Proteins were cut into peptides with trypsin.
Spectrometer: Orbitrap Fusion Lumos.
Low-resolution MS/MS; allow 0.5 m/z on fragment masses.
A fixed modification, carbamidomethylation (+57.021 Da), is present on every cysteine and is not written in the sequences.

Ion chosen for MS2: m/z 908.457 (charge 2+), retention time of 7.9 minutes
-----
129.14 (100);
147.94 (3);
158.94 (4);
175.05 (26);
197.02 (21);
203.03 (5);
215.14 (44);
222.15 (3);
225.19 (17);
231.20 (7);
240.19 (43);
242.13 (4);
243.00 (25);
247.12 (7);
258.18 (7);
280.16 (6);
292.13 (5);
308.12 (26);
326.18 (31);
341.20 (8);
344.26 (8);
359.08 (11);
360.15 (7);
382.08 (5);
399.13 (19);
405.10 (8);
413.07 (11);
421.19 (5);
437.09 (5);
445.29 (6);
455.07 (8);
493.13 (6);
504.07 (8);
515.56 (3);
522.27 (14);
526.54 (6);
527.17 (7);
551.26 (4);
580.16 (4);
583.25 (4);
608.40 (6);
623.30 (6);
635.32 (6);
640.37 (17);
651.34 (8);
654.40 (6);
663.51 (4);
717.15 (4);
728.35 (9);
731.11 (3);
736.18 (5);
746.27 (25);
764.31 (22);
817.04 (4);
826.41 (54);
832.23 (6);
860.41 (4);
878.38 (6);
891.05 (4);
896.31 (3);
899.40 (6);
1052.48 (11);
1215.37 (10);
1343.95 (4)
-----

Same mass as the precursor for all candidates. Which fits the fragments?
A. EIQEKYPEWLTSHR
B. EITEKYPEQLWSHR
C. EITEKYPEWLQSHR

C, that is, EITEKYPEWLQSHR.

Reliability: near certain, 99%
Matched peaks: 158.94 imm. W; 175.05 y_1; 215.14 a_2; 225.19 b_2-H2O; 243.00 b_2; 326.18 b_3-H2O; 344.26 b_3; 382.08 y_3-NH3; 399.13 y_3; 445.29 a_4; 455.07 b_4-H2O; 527.17 y_4; 583.25 b_5-H2O; 608.40 y_9++; 623.30 y_5-NH3; 640.37 y_5; 728.35 y_11-H2O++ or y_11-NH3++; 746.27 b_6-H2O; 764.31 b_6; 826.41 y_6; 899.40 precursor-H2O++; 1052.48 y_8; 1215.37 y_9